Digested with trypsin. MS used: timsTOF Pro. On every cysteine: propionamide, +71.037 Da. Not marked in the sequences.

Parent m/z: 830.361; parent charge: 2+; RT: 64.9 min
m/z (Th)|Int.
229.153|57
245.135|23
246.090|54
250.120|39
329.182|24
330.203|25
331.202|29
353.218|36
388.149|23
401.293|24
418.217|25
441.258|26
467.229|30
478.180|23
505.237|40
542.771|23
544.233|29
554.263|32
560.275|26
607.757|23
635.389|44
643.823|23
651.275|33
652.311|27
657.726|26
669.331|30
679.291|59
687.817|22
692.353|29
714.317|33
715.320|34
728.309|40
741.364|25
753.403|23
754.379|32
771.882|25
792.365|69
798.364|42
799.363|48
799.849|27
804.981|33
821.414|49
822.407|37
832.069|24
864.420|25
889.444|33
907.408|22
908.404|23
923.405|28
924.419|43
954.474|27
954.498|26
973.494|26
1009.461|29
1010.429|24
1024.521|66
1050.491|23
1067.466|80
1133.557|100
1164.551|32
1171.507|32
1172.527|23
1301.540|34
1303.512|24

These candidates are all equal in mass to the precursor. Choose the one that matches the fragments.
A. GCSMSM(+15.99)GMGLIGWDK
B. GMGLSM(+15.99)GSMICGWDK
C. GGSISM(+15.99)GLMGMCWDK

B: GMGLSM(+15.99)GSMICGWDK.

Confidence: 0.99
Fragment ions:
1067.466  y9
792.365  y6
679.291  y5
246.090  b3
505.237  y4
1301.540  y11
651.275  y11^2+
923.405  y7
1010.429  y8
607.757  y10^2+